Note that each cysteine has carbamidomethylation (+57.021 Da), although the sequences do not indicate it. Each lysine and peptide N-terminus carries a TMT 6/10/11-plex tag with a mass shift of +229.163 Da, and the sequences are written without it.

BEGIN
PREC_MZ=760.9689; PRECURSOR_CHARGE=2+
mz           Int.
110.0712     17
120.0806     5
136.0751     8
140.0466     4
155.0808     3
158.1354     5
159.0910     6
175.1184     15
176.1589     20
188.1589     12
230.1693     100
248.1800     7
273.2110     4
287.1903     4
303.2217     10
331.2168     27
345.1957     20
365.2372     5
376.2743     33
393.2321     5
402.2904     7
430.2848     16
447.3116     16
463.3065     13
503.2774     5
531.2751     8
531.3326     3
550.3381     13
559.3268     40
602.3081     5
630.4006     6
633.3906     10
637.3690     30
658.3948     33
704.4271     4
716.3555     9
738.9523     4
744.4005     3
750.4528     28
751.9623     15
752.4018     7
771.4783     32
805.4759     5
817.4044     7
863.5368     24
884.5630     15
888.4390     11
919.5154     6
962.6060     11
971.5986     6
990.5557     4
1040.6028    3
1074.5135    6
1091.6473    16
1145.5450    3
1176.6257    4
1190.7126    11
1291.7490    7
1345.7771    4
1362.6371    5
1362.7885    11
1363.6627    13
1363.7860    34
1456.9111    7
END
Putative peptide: TVEVILSSSK
Confidence: very high
Molecular formula: C62[13C]8H123N13[15N]2O21 | Theoretical neutral mass: 1519.9227 Da | Bonds covered: 9 of 9
Fragment annotation:
tag ion: 230.1693
a1+: 303.2217
b1+: 331.2168
y1+: 376.2743
a2+: 402.2904
b2+: 430.2848
y2+: 463.3065
a3+: 531.3326
y3+: 550.3381
b3+: 559.3268
a4+: 630.4006
y4+: 637.3690
b4+: 658.3948
y5+: 750.4528
precursor-H2O++: 751.9623
b5+: 771.4783
y6+: 863.5368
b6+: 884.5630
y7+: 962.6060
b7+: 971.5986
y8+: 1091.6473
y9+: 1190.7126

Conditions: Sample organism: Nematostella vectensis. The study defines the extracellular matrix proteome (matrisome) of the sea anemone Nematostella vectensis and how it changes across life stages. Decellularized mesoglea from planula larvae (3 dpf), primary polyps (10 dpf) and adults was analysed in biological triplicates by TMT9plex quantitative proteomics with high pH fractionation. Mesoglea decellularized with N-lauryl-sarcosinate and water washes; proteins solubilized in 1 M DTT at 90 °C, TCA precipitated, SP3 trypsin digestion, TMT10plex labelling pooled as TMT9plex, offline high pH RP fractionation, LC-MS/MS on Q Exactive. The protease used was trypsin. Mass spectrometer used: Q Exactive.